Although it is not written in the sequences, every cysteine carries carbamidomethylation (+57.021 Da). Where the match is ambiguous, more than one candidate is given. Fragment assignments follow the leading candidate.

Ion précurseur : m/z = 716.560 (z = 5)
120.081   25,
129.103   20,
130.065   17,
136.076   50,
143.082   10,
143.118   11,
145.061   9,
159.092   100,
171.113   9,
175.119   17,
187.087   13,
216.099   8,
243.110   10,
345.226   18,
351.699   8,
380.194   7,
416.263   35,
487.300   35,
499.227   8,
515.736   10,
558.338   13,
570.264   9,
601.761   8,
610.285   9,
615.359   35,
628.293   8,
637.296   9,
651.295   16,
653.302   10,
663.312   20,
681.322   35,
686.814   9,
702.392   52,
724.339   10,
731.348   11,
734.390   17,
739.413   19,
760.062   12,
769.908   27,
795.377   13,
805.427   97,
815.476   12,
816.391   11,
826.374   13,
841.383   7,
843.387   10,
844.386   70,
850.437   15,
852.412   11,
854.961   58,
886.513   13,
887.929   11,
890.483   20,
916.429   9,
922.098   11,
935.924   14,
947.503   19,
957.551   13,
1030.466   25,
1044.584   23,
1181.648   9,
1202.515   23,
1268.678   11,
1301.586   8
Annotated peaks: 175.12: y1+ | 345.23: y3+ | 416.26: y4+ | 487.30: y5+ | 558.34: y6+ | 615.36: y7+ | 702.39: y8+ | 351.70: y8++ | 815.48: y9+ | 886.51: y10+ | 957.55: y11+ | 1044.58: y12+ | 1181.65: y13+ | 1268.68: y14+ | 734.39: y16++ | 769.91: y17++ | 805.43: y18++ | 854.96: y19++ | 890.48: y20++ | 947.50: y21++ | 760.06: y25+++ | 850.44: y28+++ | 380.19: b3+ | 610.29: b5+ | 681.32: b6+ | 844.39: b7+ | 1030.47: b8+ | 515.74: b8++ | 1202.52: b10+ | 601.76: b10++ | 1301.59: b11+ | 651.30: b11++ | 686.81: b12++ | 843.39: b15++ | 935.92: b17++ | 922.10: b27+++ | 663.31: b6-H2O+ | 826.37: b7-H2O+ | 816.39: a7+ | 143.08: internal AA | 143.12: internal VA-CO | 145.06: internal SG | 171.11: internal VA | 216.10: internal QS | 243.11: internal NQ | 136.08: imm(Y) | 159.09: imm(W)
Likeliest peptide: EIHETAYWN[+0.9840]GVAANQNAVAAAQSHSAAISGAAAAVR
ID confidence: good
Modified residues: deamidation on N9
Elemental formula: C153H236N48O52
Share of listed intensity explained: 84%
Backbone bonds with an ion: 27 of 35
Protein: Putative cuticle protein (BmorCPH4, C0H6G0)
Position in protein: 78-113
Protein's organism: Bombyx mori
Precursor neutral mass: 3577.764 Da

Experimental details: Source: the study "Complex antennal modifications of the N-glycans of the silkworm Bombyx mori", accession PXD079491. Species of origin: Bombyx mori. The proteins underwent trypsin digestion. The peptide ions were fragmented by HCD; the mass spectrometer was Q Exactive HF.